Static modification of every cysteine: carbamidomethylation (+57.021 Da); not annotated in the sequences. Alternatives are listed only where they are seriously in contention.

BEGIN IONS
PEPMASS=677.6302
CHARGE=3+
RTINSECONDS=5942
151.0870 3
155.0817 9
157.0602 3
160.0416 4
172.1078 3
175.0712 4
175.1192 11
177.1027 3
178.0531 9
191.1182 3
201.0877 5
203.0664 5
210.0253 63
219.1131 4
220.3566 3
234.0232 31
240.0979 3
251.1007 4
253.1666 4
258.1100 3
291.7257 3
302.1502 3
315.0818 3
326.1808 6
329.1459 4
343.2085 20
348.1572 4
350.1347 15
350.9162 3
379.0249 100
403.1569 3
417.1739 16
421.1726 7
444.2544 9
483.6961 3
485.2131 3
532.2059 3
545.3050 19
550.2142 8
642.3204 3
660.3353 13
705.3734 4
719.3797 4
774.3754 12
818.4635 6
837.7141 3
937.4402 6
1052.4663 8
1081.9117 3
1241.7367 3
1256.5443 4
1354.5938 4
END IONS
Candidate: SDFAEQPGFDYNDTTPAR
Confidence in the match: 99%
Competing matches: n/a
Calculated monoisotopic mass: 2029.8654 Da; Neutral mass: 2029.869 Da; Order taken from the database: S1-D2, Q6-P7, G8-F9, P16-A17
Marked peaks: {"343.2085": "y3", "545.3050": "y5", "417.1739": "PGFD internal", "350.1347": "b3", "660.3353": "y6", "774.3754": "y7", "175.1192": "y1", "444.2544": "y4", "1052.4663": "y9", "550.2142": "b5", "421.1726": "b4", "937.4402": "y8", "326.1808": "y3-NH3", "203.0664": "b2", "1256.5443": "y11", "329.1459": "AEQ internal", "175.0712": "a2", "348.1572": "FAE internal", "532.2059": "b5-H2O", "642.3204": "y6-H2O", "172.1078": "y3++", "302.1502": "PGF internal", "403.1569": "b4-H2O"}

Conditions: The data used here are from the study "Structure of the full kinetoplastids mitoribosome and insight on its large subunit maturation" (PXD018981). The study's record names Leishmania tarentolae and Trypanosoma cruzi cruzi. The enzyme used for digestion was trypsin. The spectra were recorded on Q Exactive.